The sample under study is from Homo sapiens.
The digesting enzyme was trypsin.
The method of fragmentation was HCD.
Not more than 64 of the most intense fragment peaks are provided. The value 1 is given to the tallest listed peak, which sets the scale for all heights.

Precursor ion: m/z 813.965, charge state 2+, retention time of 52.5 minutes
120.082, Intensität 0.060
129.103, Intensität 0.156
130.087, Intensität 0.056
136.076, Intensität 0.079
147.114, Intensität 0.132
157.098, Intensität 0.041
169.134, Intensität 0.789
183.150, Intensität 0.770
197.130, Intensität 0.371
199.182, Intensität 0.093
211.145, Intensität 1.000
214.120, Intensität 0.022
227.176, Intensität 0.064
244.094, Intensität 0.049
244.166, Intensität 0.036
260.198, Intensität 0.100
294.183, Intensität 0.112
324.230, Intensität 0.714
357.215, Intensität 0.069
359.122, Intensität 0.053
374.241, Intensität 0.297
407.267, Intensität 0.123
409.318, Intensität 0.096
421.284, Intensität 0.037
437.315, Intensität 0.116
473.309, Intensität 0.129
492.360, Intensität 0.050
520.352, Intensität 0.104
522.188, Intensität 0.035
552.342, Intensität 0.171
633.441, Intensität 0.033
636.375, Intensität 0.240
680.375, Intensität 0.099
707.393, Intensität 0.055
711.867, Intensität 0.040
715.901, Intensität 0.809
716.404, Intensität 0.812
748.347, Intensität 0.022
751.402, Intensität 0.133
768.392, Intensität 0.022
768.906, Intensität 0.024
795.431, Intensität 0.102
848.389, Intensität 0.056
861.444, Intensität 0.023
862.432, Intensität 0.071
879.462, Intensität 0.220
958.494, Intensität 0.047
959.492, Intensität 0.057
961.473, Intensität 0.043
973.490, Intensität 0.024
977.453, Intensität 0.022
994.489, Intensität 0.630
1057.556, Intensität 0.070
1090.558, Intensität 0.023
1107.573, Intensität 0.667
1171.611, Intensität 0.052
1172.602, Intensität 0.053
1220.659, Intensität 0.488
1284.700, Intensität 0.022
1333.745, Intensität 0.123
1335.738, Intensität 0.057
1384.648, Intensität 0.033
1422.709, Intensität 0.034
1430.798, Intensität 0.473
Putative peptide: PVPLLLDQDYVNLK, 0.99
Modifications: none
Molecular formula: C76H123N17O22
Monoisotopic mass: 1625.9029 Da
Cleavages seen: 12 of 13
From protein: Cyclin-L2 (CCNL2, Q96S94)
Position in protein: 160-173
Species: Homo sapiens
Residues the ladder does not order: P1-V2
Fragment ions:
m/z 129.103: y1-H2O
m/z 130.087: y1-NH3
m/z 136.076: imm. Y
m/z 147.114: y1
m/z 169.134: a2
m/z 183.150: PL-CO internal
m/z 197.130: b2
m/z 199.182: LL-CO internal
m/z 211.145: PL internal
m/z 214.120: VN internal
m/z 227.176: LL internal
m/z 244.094: DQ internal
m/z 260.198: y2
m/z 294.183: b3
m/z 324.230: PLL internal
m/z 357.215: y3-NH3
m/z 359.122: DQD internal
m/z 374.241: y3
m/z 407.267: b4
m/z 437.315: PLLL internal
m/z 473.309: y4
m/z 492.360: a5
m/z 520.352: b5
m/z 522.188: DQDY internal
m/z 552.342: PLLLD internal
m/z 633.441: b6
m/z 636.375: y5
m/z 707.393: y12-NH3 2+
m/z 715.901: y12 2+
m/z 716.404: y12 2+ 13C
m/z 751.402: y6
m/z 861.444: y7-H2O
m/z 862.432: y7-NH3
m/z 879.462: y7
m/z 994.489: y8
m/z 1107.573: y9
m/z 1220.659: y10
m/z 1333.745: y11
m/z 1430.798: y12